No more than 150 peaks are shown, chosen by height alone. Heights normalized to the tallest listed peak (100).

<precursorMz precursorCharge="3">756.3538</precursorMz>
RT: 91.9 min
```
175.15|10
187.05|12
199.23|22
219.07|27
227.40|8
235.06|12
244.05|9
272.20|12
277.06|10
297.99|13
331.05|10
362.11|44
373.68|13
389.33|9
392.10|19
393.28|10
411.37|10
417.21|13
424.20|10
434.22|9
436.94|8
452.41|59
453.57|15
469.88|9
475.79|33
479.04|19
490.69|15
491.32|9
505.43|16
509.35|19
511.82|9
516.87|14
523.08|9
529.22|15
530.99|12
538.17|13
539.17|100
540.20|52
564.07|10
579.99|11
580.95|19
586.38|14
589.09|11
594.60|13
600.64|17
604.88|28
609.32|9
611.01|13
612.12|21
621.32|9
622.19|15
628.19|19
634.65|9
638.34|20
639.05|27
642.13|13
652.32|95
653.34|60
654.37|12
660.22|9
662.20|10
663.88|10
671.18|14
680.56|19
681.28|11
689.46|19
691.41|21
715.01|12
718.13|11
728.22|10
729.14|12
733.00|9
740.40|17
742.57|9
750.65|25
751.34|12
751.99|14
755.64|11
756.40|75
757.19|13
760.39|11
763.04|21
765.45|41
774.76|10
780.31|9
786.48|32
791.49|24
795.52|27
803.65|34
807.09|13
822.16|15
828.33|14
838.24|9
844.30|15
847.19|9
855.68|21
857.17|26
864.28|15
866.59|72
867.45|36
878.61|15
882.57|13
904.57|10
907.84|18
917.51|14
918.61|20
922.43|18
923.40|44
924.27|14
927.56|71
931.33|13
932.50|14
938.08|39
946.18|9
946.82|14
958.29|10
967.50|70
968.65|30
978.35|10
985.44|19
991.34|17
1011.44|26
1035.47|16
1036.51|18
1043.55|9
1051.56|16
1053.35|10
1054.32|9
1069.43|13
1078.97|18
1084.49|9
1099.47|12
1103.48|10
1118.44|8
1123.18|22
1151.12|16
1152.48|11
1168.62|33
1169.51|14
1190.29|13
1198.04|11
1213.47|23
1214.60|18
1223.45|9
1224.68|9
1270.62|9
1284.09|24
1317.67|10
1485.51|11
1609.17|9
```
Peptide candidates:
1. VFDFELSSQ[+0.9840]DMTTLLSYNR (more likely than not, 70%)
Marked peaks: 175.15 = y1 | 362.11 = b3 | 452.41 = y3 | 453.57 = y3 isotope | 539.17 = y4 | 638.34 = b5 | 652.32 = y5 | 751.34 = b6 | 751.99 = b13++ | 765.45 = y6 | 866.59 = y7 | 867.45 = y7 isotope | 967.50 = y8 | 968.65 = y8 isotope | 1084.49 = y18++ | 1213.47 = y10 | 1214.60 = y10 isotope

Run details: The sample comes from Homo sapiens. The digesting enzyme was trypsin. How were the spectra acquired? On Orbitrap Fusion Lumos, using HCD. Fragment m/z values are accurate only to about 0.5.